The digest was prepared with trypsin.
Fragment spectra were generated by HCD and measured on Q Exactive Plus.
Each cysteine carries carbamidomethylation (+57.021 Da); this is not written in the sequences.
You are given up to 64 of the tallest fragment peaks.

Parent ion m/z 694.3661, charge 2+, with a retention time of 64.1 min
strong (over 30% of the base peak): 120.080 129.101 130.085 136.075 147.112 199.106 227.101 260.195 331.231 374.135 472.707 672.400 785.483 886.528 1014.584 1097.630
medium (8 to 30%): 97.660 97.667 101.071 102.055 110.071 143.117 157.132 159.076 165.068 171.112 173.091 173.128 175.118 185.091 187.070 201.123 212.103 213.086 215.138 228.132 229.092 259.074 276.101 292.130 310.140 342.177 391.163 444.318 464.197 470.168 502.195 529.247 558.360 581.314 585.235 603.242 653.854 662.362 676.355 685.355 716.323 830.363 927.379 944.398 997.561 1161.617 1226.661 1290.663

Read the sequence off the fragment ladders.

The precursor, m/z 694.3661 with charge state 2+, has neutral mass 1386.718 Da.

From the C-terminus, the y series, with water plus one proton (19.018) as its origin:
y1 147.112: +128.094 = K
y2 260.195: +113.083 = L/I
y3 331.231: +71.036 = A
y4 444.318: +113.087 = L/I
y5 558.360: +114.042 = N
y6 672.400: +114.040 = N
y7 785.483: +113.083 = L/I
y8 886.528: +101.045 = T
y9 1014.584: +128.056 = Q
y10 1161.617: +147.033 = M(+15.99)
y11 1290.663: +129.046 = E
Step from the last y ion to MH+: 97.06 = P

b ladder from the N-terminus, baseline proton = 1.007:
b2 227.101: +226.094 = tentatively E + P, order unknown
b3 374.135: +147.034 = M(+15.99)
b4 502.195: +128.060 = Q
b5 603.242: +101.047 = T
b6 716.323: +113.081 = L/I
b7 830.363: +114.040 = N
b8 944.398: +114.035 = N

Result: PEM[Oxidation]QTINNLALK, 1386.718 Da (calculated). Caveat: nothing in these steps tells L from I.

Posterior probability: 0.99
What each peak is: imm Q at 101.071, imm E at 102.055, y1-H2O at 129.101, y1-NH3 at 130.085, y1 at 147.112, a2 at 199.106, int TI at 215.138, b2 at 227.101, int IN at 228.132, int NN at 229.092, y2 at 260.195, int M[Oxidation]Q at 276.101, b3-CH4SO at 310.140, y3 at 331.231, int INN at 342.177, b3 at 374.135, y4 at 444.318, b4 at 502.195, y5 at 558.360, y10++ at 581.314, b5-H2O at 585.235, b5 at 603.242, parent-CH4SO++ at 662.362, y6 at 672.400, parent-H2O++ at 685.355, b6 at 716.323, y7 at 785.483, b7 at 830.363, y8 at 886.528, b8-NH3 at 927.379, b8 at 944.398, y9-NH3 at 997.561, y9 at 1014.584, y10-CH4SO at 1097.630, y10 at 1161.617, y11-CH4SO at 1226.661, y11 at 1290.663